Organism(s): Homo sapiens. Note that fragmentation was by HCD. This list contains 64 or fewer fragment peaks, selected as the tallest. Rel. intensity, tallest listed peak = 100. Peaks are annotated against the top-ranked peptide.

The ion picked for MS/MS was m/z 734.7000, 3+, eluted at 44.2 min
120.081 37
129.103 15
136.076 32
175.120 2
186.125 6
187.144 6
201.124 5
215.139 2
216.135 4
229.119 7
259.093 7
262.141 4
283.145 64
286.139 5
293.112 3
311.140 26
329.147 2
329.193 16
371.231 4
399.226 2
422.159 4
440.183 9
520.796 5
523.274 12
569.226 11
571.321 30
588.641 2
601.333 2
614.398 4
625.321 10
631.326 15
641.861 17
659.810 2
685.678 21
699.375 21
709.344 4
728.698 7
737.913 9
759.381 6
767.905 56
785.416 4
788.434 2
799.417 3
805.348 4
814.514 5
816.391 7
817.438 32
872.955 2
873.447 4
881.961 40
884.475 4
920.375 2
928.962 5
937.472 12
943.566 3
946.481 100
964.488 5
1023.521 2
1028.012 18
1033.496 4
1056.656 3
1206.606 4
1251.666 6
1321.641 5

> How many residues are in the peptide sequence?
Its length is 17 residues.

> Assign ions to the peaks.
884.475 (y7), 520.796 (y8²⁺), 641.861 (y10²⁺), 699.375 (y11²⁺), 767.905 (y12²⁺), 817.438 (y13²⁺), 881.961 (y14²⁺), 946.481 (y15²⁺), 631.326 (y15³⁺), 1028.012 (y16²⁺), 685.678 (y16³⁺), 311.140 (b2), 440.183 (b3), 569.226 (b4), 805.348 (b6), 920.375 (b7), 659.810 (b10²⁺), 293.112 (y2-NH3), 759.381 (y12-NH3²⁺), 872.955 (y14-H2O²⁺), 873.447 (y14-NH3²⁺), 937.472 (y15-H2O²⁺), 283.145 (a2), 728.698 (precursor-H2O³⁺), 201.124 (EV-CO internal), 229.119 (EV internal), 259.093 (EE internal), 422.159 (YEE internal), 120.081 (immonium F), 136.076 (immonium Y)

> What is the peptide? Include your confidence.
FYEEVHDLERKYAVLYQ, probability 99%